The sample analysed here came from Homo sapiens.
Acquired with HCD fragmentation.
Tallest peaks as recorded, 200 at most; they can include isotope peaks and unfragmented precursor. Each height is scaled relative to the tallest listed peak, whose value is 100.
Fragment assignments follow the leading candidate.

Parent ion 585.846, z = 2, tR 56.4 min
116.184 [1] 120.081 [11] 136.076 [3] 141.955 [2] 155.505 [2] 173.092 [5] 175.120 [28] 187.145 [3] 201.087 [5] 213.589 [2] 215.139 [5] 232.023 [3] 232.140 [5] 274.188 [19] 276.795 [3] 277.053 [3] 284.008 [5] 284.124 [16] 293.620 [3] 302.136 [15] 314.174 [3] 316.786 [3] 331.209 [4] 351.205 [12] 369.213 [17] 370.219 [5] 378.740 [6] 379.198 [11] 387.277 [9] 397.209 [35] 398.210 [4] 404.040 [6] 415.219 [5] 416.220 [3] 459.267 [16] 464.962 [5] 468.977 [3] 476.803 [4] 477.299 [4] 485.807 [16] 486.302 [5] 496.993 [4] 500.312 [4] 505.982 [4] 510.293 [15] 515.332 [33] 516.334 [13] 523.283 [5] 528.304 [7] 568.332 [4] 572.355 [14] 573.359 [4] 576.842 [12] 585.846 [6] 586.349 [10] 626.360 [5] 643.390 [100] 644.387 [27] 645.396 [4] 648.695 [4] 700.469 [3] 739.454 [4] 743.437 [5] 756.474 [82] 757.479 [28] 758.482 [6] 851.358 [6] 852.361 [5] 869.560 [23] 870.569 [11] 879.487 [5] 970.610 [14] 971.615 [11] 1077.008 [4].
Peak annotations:
175.120 y1
274.188 y2
515.332 y4
643.390 y5
756.474 y6
378.740 y6++
869.560 y7
970.610 y8
485.807 y8++
201.087 b2
302.136 b3
415.219 b4
528.304 b5
626.360 y5-NH3
739.454 y6-NH3
476.803 y8-H2O++
477.299 y8-NH3++
284.124 b3-H2O
397.209 b4-H2O
510.293 b5-H2O
173.092 a2
500.312 a5
576.842 precursor-H2O++
585.846 precursor++
187.145 int TL-CO
215.139 int TL
398.210 b4-H2O 13C
416.220 b4 13C
516.334 y4 13C
757.479 y6 13C
758.482 y6 13C2
870.569 y7 13C
971.615 y8 13C
Best candidate: EATLLQQLVR
Certainty: 0.99
Theoretical neutral mass: 1169.6768 Da | Protein match: Ankyrin repeat and MYND domain-containing protein 2 (ANKMY2, Q8IV38) | Location: 278-287 | Protein's organism: Homo sapiens | Measured neutral mass: 1169.677 Da | Residues whose order the peaks leave open: E1-A2, Q7-L8